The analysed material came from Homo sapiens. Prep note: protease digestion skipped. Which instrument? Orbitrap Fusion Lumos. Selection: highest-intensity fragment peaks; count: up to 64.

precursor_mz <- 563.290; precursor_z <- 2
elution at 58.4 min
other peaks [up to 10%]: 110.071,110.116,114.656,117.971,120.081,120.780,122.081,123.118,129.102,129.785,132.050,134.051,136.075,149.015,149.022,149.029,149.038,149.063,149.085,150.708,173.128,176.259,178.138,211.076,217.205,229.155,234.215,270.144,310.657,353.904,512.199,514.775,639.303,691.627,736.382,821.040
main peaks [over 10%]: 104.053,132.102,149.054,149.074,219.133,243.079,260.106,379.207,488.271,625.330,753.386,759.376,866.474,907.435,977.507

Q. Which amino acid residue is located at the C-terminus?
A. L/I, that is, leucine or isoleucine.

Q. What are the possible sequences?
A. MQIQHPTASL
Probability correct: 99%

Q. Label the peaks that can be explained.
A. 866.474 [y8+]; 260.106 [b2+]; 104.053 [immonium M]; 219.133 [y2+]; 488.271 [y5+]; 132.102 [y1+]; 243.079 [b2-NH3+]; 977.507 [y9-NH3+]; 625.330 [y6+]; 753.386 [y7+]; 379.207 [IQH internal]; 270.144 [PTA internal]; 110.071 [immonium H]

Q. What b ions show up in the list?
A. b2.